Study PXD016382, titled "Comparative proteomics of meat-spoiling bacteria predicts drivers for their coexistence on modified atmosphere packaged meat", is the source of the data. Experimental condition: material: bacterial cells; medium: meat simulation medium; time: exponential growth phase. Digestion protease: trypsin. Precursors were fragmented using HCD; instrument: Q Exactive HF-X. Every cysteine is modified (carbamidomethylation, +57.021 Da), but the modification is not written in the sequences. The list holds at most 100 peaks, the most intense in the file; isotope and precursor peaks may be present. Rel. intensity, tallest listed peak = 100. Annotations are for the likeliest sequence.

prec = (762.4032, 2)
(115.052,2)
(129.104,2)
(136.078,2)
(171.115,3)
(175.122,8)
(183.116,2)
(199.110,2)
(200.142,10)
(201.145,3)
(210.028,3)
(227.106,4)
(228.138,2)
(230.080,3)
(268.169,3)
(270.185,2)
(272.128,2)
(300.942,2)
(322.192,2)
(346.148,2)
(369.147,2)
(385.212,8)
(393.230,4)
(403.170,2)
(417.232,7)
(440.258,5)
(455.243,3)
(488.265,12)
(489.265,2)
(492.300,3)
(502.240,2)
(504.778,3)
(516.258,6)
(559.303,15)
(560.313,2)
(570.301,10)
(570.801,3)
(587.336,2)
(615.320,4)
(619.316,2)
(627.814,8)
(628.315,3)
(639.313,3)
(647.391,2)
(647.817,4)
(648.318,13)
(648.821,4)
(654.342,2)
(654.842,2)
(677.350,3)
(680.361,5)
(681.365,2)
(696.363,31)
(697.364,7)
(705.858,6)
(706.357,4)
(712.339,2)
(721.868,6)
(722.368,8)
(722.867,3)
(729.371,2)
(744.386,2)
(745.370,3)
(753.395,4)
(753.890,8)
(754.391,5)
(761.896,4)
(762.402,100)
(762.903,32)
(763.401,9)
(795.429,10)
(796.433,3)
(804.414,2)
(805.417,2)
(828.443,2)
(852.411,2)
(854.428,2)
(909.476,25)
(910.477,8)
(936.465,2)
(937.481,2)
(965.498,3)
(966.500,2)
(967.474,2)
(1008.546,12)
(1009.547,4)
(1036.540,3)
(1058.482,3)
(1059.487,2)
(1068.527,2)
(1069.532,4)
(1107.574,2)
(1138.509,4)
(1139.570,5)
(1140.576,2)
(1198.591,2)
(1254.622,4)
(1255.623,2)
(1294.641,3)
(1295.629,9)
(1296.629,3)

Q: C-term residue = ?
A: Arginine [R].

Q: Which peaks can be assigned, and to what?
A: 175.122 y1 +R, 417.232 y4 +GGQ, 488.265 y5 +A, 559.303 y6 +A, 696.363 y7 +H, 795.429 y8 +V, 909.476 y9 +N, 455.243 y9^2, 1008.546 y10 +V, 504.778 y10^2, 570.301 y11^2 +M, 1254.622 y12 +D, 627.814 y12^2, 677.350 y13^2 +V, 705.858 y14^2 +G, 171.115 b2 +LG, 270.185 b3 +V, 385.212 b4 +D, 516.258 b5 +M, 615.320 b6 +V, 729.371 b7 +N, 828.443 b8 +V, 965.498 b9 +H, 1036.540 b10 +A, 1107.574 b11 +A, 712.339 b7-NH3, 753.395 parent-H2O^2, 753.890 parent-NH3^2, 762.402 parent^2, 115.052 internal GG, 272.128 internal GVD, 346.148 internal VDM, 403.170 internal GVDM, 489.265 y5 iso1, 570.801 y11^2 iso1, 628.315 y12^2 iso1, 697.364 y7 iso1, 706.357 y14^2 iso1, 754.391 parent-NH3^2 iso1, 762.903 parent^2 iso1, 763.401 parent^2 iso2, 796.433 y8 iso1, 910.477 y9 iso1, 966.500 b9 iso1, 1009.547 y10 iso1, 1255.623 y12 iso1

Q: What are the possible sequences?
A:
- LGVDMVNVHAAGGQR (99%)